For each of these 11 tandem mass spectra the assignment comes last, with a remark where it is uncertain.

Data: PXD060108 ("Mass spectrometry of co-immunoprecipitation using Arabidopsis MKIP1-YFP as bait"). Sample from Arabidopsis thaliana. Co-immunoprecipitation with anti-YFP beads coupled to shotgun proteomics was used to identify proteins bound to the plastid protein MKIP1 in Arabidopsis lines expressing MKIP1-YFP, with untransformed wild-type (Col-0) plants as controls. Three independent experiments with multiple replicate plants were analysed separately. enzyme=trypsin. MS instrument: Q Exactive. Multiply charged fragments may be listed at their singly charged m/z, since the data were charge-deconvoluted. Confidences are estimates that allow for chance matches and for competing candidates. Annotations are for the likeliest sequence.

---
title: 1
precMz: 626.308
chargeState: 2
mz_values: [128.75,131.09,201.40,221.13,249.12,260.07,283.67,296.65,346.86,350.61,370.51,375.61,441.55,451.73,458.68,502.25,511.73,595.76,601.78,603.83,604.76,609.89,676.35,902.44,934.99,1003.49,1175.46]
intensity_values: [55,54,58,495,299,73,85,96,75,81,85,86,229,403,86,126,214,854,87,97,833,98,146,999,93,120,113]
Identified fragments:
* 676.35 = y6
* 902.44 = y8
* 451.73 = y8²⁺
* 1003.49 = y9
* 502.25 = y9²⁺
* 249.12 = b2
* 221.13 = a2
Ranking:
* TFTPEGETLEK (confidence 0.90)
PTMs: none; Monoisotopic mass: 1250.6030 Da; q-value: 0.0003

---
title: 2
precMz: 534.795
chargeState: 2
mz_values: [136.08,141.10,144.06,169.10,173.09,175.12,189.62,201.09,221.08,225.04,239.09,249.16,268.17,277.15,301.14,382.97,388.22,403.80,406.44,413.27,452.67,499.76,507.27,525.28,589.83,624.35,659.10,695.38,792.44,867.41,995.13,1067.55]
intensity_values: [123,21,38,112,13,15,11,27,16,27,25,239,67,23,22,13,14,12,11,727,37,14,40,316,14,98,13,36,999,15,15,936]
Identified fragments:
* 525.28 = y5
* 624.35 = y6
* 695.38 = y7
* 792.44 = y8
* 277.15 = b2
* 507.27 = y5-H2O
* 249.16 = a2
* 141.10 = internal PA-CO
* 169.10 = internal PA
* 268.17 = internal PAV
* 136.08 = immonium Y
Ranking:
* YIPAVPHGSK (confidence 0.90)
PTMs: none; Monoisotopic mass: 1067.5764 Da; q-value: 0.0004

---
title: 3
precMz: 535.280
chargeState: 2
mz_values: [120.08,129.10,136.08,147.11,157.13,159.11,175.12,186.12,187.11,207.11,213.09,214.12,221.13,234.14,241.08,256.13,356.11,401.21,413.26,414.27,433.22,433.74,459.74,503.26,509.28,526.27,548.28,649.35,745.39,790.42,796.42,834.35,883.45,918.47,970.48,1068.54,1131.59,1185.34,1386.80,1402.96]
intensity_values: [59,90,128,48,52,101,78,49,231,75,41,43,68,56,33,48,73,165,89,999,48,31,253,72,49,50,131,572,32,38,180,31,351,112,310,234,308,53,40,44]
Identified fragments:
* 147.11 = y1
* 234.14 = y2
* 649.35 = y7
* 796.42 = y8
* 883.45 = y9
* 970.48 = y10
* 187.11 = b2
* 129.10 = y1-H2O
* 433.22 = y9-H2O²⁺
* 256.13 = b3-H2O
* 159.11 = a2
* 526.27 = parent-H2O²⁺
* 120.08 = immonium F
Ranking:
* VSSFGSSLASK (confidence 0.99)
PTMs: none; Monoisotopic mass: 1068.5451 Da; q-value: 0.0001

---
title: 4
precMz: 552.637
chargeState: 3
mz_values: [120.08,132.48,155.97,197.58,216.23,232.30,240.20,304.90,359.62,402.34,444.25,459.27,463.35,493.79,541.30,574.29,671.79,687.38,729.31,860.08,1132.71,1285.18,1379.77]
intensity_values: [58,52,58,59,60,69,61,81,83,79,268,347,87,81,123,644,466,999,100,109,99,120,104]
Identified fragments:
* 459.27 = y4
* 574.29 = y5
* 687.38 = y6
* 541.30 = b5
Ranking:
* LVQEAVDTLLDNGIR (confidence 0.90)
PTMs: none; Monoisotopic mass: 1654.8890 Da; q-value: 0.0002

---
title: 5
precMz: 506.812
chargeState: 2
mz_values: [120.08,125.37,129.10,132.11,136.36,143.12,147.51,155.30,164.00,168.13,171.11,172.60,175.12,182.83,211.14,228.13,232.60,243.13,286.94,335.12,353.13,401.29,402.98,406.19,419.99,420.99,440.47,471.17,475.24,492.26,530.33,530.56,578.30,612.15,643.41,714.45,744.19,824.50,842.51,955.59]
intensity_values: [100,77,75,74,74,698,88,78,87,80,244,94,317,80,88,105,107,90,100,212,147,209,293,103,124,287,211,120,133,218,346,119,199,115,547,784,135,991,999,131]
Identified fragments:
* 175.12 = y1
* 401.29 = y3
* 530.33 = y4
* 643.41 = y5
* 714.45 = y6
* 842.51 = y7
* 171.11 = b2
* 824.50 = y7-H2O
* 143.12 = a2
* 228.13 = internal VQ
* 243.13 = internal LE
Ranking:
* AVQALELLR (confidence 0.99)
PTMs: none; Monoisotopic mass: 1011.6077 Da; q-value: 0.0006

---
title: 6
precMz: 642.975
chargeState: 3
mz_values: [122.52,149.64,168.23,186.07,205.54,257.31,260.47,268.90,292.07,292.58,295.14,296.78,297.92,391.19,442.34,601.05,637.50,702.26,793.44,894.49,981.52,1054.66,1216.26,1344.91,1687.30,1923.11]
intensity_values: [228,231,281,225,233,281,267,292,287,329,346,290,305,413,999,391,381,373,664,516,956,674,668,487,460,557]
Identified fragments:
* 793.44 = y7
* 894.49 = y8
* 981.52 = y9
* 702.26 = b7
Ranking:
* ENGGSQEIMSTLEAYGIK (confidence 0.60)

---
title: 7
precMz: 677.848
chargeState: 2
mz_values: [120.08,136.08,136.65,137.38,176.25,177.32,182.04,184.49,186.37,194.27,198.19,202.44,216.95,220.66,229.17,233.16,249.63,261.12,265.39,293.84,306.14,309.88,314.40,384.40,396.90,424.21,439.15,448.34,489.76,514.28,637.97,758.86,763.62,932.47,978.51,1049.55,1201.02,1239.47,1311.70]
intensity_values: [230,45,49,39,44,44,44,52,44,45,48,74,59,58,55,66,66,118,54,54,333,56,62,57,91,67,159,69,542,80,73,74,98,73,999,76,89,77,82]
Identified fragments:
* 978.51 = y8
* 489.76 = y8²⁺
* 1049.55 = y9
* 306.14 = b3
* 261.12 = internal PY
* 120.08 = immonium F
* 136.08 = immonium Y
Ranking:
* SAFAPYLEESLK (confidence 0.60)

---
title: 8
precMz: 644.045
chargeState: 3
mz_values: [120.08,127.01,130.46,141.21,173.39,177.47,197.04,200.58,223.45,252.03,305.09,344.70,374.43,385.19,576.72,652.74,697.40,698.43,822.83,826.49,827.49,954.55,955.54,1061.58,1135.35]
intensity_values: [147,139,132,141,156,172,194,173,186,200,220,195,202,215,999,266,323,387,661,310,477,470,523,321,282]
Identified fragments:
* 698.43 = y7
* 826.49 = y9
* 954.55 = y10
* 697.40 = y14²⁺
* 955.54 = y10 isotope
Ranking:
* IPINVPQTIQGAAVARPGK (confidence 0.60)

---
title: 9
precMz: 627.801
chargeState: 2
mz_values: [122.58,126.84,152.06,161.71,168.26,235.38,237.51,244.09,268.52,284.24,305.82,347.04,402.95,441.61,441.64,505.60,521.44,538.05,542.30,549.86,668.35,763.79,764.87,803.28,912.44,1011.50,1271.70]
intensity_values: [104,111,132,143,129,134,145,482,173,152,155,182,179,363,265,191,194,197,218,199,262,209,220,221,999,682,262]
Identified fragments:
* 912.44 = y8
* 1011.50 = y9
* 244.09 = b2
Ranking:
* DQVTDSLTYGR (confidence 0.60)

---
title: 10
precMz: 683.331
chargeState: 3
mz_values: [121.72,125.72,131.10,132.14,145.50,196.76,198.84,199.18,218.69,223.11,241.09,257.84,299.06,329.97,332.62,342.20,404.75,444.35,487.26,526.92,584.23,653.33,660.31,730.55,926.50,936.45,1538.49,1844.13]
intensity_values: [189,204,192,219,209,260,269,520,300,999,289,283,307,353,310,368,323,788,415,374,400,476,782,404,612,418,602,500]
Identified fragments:
* 660.31 = y6
* 936.45 = y8
* 653.33 = y12²⁺
* 223.11 = a2
Ranking:
* SYTEVYALGQYISMSAHK (confidence 0.60)

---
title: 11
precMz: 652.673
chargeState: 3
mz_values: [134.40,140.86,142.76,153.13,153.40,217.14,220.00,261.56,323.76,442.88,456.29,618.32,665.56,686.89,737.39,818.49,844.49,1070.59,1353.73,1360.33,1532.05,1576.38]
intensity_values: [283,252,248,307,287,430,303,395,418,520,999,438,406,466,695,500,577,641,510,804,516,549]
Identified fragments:
* 618.32 = y5
* 844.49 = y7
* 1070.59 = y9
Ranking:
* ASGLNDSQIPEILNEISR (confidence 0.60)